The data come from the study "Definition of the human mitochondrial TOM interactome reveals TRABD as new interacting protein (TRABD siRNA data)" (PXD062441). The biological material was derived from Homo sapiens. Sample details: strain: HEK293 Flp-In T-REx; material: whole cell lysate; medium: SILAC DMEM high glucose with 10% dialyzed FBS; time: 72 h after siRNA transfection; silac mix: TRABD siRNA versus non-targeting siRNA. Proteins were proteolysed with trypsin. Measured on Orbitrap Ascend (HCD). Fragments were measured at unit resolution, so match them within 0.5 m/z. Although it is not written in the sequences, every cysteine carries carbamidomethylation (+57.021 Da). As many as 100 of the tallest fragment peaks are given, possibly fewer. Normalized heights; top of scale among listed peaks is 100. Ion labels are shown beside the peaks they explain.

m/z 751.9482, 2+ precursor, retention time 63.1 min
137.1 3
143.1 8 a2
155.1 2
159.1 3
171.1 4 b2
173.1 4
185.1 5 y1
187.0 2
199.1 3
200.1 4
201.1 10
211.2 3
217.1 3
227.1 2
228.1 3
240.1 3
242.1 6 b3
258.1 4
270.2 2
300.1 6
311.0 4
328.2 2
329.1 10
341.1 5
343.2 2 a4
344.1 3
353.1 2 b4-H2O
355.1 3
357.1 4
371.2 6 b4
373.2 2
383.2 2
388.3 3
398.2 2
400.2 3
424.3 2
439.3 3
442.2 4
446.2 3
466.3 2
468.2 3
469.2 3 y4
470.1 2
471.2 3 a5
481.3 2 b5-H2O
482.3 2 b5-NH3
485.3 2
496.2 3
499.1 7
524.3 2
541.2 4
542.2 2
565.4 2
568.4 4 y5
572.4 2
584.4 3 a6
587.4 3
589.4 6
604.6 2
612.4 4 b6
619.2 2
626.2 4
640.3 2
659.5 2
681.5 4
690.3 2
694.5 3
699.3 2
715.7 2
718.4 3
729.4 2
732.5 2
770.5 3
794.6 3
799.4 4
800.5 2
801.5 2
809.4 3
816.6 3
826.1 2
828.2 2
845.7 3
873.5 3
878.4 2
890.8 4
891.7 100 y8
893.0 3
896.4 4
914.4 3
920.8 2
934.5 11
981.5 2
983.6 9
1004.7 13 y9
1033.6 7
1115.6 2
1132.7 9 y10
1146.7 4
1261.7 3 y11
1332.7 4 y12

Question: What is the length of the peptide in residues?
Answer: The peptide has 14 residues.

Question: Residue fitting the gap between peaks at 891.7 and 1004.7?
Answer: The two peaks differ by 113.0; this matches leucine or isoleucine (L/I), residue mass 113.1.

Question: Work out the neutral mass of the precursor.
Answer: 1501.882 Da, obtained as 2 × (m/z − 1.00728).

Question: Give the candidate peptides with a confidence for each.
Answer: AVAEQIPLLVQGVR(+10) (99%)

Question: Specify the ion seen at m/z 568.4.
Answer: At m/z 568.4: y5, corresponding to the last 5 residues (VQGVR), charge 1+.